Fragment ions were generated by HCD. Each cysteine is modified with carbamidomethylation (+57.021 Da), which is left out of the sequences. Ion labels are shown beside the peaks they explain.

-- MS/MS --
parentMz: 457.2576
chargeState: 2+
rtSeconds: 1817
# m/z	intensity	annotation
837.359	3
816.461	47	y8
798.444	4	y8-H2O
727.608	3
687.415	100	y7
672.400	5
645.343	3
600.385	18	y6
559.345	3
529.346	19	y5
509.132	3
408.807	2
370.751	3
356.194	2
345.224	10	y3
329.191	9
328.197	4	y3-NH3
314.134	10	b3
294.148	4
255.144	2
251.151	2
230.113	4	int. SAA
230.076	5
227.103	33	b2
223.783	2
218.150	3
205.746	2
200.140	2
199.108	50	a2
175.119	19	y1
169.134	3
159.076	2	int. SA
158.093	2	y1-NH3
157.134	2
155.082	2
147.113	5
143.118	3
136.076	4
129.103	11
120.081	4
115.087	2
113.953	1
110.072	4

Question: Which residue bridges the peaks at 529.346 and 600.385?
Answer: The interval measures 71.039 and matches alanine (A), residue mass 71.037.

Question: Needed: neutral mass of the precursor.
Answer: Result 912.501 Da; calc: (m/z − 1.00728) × 2.

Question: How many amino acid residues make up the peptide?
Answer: Length: 9 residues.

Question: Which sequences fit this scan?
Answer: PESAALAVR [confident]